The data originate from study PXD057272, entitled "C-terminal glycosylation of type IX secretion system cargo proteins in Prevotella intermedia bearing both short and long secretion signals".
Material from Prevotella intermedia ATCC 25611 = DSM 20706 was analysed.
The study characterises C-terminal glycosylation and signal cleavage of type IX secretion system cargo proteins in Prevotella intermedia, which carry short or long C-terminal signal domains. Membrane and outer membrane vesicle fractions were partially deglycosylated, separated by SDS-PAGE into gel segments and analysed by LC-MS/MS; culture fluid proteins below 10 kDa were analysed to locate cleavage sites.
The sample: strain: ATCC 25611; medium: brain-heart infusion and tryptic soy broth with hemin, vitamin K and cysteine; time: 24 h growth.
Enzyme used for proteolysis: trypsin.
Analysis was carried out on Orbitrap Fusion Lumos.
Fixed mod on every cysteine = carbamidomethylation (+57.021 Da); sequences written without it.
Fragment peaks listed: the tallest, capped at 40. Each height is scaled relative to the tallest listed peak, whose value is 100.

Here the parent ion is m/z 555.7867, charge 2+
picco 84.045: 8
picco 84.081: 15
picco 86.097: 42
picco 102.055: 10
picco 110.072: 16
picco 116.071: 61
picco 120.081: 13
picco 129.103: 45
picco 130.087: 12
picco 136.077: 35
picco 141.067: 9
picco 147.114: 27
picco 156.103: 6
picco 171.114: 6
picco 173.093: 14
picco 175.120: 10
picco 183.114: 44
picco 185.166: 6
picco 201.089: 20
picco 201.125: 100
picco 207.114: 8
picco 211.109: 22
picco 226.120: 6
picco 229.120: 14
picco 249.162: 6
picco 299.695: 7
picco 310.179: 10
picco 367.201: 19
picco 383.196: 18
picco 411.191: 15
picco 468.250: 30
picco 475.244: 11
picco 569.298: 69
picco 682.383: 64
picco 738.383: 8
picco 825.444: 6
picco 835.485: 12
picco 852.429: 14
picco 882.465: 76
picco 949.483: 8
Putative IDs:
#1 EVGE[+14.0157]ITTGYK (high)
Modifications: methylation on E4; Formula: C49H79N11O18; Calculated monoisotopic mass: 1109.5605 Da; Error: -1.4 ppm; Intensity explained: 71%; Protein match: Aminomethyltransferase (gcvT, A0A246ET92); Protein positions: 304-313; Organism: Prevotella intermedia; Neutral mass: 1109.559 Da
Matched peaks: 84.045 -> imm. E-18; 84.081 -> imm. K-17; 86.097 -> imm. L/I; 102.055 -> a1; 129.103 -> y1-18; 130.087 -> y1-17; 136.077 -> imm. Y; 147.114 -> y1; 173.093 -> int. GE[+14.0157]-28; 201.089 -> int. GE[+14.0157]; 201.125 -> a2; 211.109 -> b2-18; 229.120 -> b2; 310.179 -> y2; 367.201 -> y3; 411.191 -> b4-18; 468.250 -> y4; 569.298 -> y5; 682.383 -> y6; 825.444 -> y7; 882.465 -> y8